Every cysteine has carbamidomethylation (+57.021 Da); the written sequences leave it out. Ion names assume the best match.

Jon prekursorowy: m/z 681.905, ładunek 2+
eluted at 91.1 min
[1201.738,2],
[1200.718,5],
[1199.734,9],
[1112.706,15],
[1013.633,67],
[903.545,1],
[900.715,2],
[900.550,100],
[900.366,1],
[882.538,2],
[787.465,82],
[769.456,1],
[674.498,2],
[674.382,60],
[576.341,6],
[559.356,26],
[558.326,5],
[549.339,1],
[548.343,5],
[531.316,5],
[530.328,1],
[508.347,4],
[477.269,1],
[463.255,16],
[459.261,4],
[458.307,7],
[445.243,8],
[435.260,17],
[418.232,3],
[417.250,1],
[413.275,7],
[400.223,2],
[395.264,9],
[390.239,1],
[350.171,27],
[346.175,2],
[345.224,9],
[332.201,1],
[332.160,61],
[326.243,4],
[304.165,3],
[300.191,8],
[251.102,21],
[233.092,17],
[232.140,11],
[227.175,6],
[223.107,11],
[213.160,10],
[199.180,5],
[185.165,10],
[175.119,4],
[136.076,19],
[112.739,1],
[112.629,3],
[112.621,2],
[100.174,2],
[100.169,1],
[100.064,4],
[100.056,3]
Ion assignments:
175.12,y1
232.14,y2
345.22,y3
458.31,y4
559.36,y5
674.38,y6
787.47,y7
900.55,y8
1013.63,y9
1112.71,y10
1199.73,y11
251.10,b2
350.17,b3
463.26,b4
576.34,b5
769.46,y7-H2O
882.54,y8-H2O
548.34,y10-NH3++
233.09,b2-H2O
332.16,b3-H2O
445.24,b4-H2O
558.33,b5-H2O
223.11,a2
435.26,a4
185.17,VI-CO internal
199.18,IL-CO internal
213.16,VI internal
227.18,IL internal
300.19,SVI internal
326.24,VIL internal
413.28,SVIL internal
136.08,imm Y
Best candidate: YSVILLDTLLGR (very strong, 99%)
Modified residues: none
Formula: C63H107N15O18
Theoretical neutral mass: 1361.7919 Da
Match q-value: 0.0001
Neutral mass: 1361.795 Da
Order taken from the database: none

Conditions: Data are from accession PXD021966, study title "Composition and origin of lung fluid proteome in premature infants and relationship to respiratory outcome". Organism(s): Homo sapiens. Conditions of this sample: material: tracheal aspirate; clinical group: intubated premature infant with lung injury. The protein sample was treated with trypsin for digestion. Fragmentation by HCD; spectra measured on Q Exactive.